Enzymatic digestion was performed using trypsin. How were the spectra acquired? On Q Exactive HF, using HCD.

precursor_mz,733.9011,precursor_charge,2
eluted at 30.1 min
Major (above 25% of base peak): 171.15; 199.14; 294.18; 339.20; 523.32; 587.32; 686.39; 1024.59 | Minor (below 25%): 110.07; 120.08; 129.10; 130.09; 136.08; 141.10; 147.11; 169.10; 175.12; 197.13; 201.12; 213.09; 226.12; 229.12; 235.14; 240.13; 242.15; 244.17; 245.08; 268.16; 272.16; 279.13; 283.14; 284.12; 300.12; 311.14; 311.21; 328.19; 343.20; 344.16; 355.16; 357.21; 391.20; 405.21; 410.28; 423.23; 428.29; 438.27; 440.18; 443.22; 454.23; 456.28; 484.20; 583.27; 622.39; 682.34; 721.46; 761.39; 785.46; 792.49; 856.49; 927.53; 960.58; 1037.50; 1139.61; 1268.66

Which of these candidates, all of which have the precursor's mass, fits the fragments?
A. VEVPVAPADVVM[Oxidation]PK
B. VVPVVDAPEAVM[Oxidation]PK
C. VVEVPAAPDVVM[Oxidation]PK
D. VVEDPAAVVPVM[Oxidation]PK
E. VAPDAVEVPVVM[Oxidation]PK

The answer is D.

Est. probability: 0.99
What each peak is: y1-H2O 129.10, y1-NH3 130.09, int PA-CO 141.10, y1 147.11, int PA 169.10, a2 171.15, int VP 197.13, b2 199.14, int VE-CO 201.12, int DP 213.09, int VE 229.12, int PAA 240.13, int AAV 242.15, y2 244.17, int ED 245.08, b3 328.19, int PAAV 339.20, int PVM[Oxidation] 344.16, int DPAA 355.16, y3 391.20, int PAAVV 438.27, b4 443.22, y5-CH4SO 523.32, y5 587.32, y6-CH4SO 622.39, b7 682.34, y6 686.39, y7-CH4SO 721.46, y7 785.46, y8-CH4SO 792.49, y8 856.49, y9 927.53, y10-CH4SO 960.58, y10 1024.59, y11 1139.61, y12 1268.66